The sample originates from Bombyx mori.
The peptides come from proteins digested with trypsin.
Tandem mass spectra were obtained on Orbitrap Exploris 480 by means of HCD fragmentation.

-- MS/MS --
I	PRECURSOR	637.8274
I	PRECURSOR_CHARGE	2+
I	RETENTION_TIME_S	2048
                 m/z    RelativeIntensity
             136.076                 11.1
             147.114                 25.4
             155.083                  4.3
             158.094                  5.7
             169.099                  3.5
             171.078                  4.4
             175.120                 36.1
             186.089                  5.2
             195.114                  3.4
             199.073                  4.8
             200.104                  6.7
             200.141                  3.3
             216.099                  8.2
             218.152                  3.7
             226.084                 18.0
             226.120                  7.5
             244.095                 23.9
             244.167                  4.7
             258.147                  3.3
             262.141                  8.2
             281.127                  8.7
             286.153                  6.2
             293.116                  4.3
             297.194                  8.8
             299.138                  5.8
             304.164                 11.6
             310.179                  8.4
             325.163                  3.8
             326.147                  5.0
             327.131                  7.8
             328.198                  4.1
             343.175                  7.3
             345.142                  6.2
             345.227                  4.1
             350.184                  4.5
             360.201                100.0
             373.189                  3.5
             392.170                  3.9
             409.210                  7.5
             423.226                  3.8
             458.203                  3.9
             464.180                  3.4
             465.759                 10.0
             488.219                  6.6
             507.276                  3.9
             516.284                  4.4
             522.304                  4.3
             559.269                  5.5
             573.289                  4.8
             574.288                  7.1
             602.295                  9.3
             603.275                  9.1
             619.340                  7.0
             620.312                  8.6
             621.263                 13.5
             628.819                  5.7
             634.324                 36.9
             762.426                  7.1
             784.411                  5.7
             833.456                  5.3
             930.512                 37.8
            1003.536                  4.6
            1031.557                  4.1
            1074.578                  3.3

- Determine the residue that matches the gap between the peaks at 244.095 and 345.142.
  The residue mass of threonine (T) is 101.048, which matches the gap of 101.047.

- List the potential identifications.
  ENTPAKPQFDK [99%]

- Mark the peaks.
  y1 = 147.114 | a2 = 216.099 | b2-H2O = 226.084 | b2 = 244.095 | y2 = 262.141 | int PAK = 297.194 | b3-H2O = 327.131 | b3 = 345.142 | int PQF = 373.189 | y3 = 409.210 | y8 2+ = 465.759 | int PQFD = 488.219 | y9-H2O 2+ = 507.276 | y9 2+ = 516.284 | int PAKPQ = 522.304 | p-H2O 2+ = 628.819 | y5 = 634.324 | y6 = 762.426 | y7 = 833.456 | y8 = 930.512 | y9 = 1031.557